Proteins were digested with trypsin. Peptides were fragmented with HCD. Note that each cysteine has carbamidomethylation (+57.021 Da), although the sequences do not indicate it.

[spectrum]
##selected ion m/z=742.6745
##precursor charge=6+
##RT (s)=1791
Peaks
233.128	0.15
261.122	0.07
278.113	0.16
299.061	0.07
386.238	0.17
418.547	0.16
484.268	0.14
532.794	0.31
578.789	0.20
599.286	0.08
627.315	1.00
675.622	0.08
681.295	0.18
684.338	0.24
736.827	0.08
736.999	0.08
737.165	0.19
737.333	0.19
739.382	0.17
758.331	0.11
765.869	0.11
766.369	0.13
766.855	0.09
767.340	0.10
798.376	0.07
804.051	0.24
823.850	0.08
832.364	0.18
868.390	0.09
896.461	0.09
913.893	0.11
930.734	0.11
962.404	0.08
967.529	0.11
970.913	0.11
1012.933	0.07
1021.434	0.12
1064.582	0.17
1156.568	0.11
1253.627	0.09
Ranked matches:
* QIHMVHKPDDDTDMYNTPYTYNAGLYNPPYSAQSHPAAK (prob. 0.90)
Mods: none
Elemental formula: C197H284N52O63S2
Calculated monoisotopic mass: 4450.0059 Da
Precursor mass error: -0.6 ppm
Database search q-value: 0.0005
Neutral mass: 4450.003 Da
Fragment assignments:
int(PY-28)	233.128
int(PY)	261.122
int(YN)	278.113
y4	386.238
y12^3	418.547
y11^2	578.789
y12^2	627.315
b17^3	681.295
y13^2	684.338
b13-17^2	758.331
y14^2	765.869
y14^2+i	766.369
y22^3	804.051
b14-17^2	823.850
b14^2	832.364
y9	896.461
b15^2	913.893
b16-17^2	962.404
b16^2	970.913
b17-17^2	1012.933
b17^2	1021.434
y11	1156.568
y12	1253.627